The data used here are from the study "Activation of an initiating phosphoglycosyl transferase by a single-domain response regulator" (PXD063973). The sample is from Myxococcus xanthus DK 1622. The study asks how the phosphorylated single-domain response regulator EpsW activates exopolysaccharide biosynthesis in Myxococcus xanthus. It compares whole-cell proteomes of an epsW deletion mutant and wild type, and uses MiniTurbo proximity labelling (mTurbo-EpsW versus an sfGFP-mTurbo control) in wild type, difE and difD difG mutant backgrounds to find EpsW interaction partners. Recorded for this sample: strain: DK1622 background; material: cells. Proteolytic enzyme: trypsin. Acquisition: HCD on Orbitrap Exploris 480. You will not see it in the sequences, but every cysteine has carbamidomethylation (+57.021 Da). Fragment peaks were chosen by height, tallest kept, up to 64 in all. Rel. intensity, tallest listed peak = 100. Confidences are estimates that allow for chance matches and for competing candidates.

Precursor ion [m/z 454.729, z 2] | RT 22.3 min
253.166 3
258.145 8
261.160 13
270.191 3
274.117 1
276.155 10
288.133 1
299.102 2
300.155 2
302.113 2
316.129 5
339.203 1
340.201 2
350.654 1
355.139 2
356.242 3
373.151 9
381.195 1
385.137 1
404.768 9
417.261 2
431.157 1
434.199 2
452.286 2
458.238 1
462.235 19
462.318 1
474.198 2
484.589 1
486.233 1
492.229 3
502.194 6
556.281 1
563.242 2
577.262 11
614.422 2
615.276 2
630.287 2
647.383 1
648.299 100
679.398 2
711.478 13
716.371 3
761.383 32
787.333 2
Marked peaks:
276.16: y2 +EK
462.24: y3 +W
577.26: y4 +D
648.30: y5 +A
761.38: y6 +L
381.20: y6²⁺
261.16: b2 +FL
258.15: y2-H2O
630.29: y5-H2O
274.12: internal-DW-CO
288.13: internal-WE-CO
300.16: internal-LAD
302.11: internal-DW
316.13: internal-WE
373.15: internal-ADW
431.16: internal-DWE
486.23: internal-LADW
502.19: internal-ADWE
Suggested sequence: FLADWEK, probability 99%
PTMs: none
Formula: C44H61N9O12
Calculated mass: 907.4440 Da
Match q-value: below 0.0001
From protein: Probable transaldolase (tal, Q1CZW4)
Location: 206-212
Species: Myxococcus xanthus
Order not fixed by the main ion series: E6-K7
Likely co-fragmented peptide: IRFPSDVGLGIKPVSHEGSDR (5+), giving b2 270.19, b3 417.26, y4 434.20, y5 563.24, b6 716.37, y7 787.33